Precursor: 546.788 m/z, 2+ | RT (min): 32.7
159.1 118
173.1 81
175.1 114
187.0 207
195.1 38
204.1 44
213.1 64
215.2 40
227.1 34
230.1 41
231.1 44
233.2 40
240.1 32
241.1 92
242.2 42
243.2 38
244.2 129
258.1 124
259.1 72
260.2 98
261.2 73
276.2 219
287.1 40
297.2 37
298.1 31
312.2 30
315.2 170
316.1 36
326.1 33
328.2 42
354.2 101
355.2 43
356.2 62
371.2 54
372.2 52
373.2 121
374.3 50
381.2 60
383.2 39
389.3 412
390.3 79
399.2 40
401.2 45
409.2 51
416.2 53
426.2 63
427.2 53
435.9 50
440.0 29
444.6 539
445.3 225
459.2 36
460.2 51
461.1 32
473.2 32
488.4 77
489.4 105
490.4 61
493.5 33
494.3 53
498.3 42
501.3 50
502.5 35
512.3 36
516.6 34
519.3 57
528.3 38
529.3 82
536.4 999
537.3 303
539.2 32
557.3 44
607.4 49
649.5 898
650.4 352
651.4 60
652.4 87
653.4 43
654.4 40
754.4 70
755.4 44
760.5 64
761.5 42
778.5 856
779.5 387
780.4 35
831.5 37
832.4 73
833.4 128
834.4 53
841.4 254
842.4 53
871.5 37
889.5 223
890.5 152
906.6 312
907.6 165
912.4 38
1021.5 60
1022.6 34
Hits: {"ADQELFLTR": 0.99}
Mods: none
Formula: C48H77N13O16
Neutral mass: 1091.561 Da
Residues the ladder does not order: none
Fragment annotation: 536.4 is y4+, 649.5 is y5+, 778.5 is y6+, 389.3 is y3+, 779.5 is y6+ iso1, 650.4 is y5+ iso1, 906.6 is y7+, 537.3 is y4+ iso1, 889.5 is y7-NH3+, 276.2 is y2+, 187.0 is b2+, 315.2 is b3+, 907.6 is y7+ iso1, 890.5 is y7-NH3+ iso1, 258.1 is y2-H2O+, 159.1 is a2+, 175.1 is y1+, 529.3 is a5+, 390.3 is y3+ iso1, 760.5 is y6-H2O+, 426.2 is b4-H2O+, 1021.5 is y8+, 519.3 is y4-NH3+, 371.2 is y3-H2O+, 416.2 is a4+, 557.3 is b5+, 287.1 is a3+, 297.2 is b3-H2O+, 1022.6 is y8+ iso1

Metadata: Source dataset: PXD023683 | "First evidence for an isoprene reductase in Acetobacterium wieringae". Proteins were digested with trypsin. How were the spectra acquired? On Orbitrap Fusion Lumos, using HCD. Expect fragment mass errors of up to 0.5 m/z.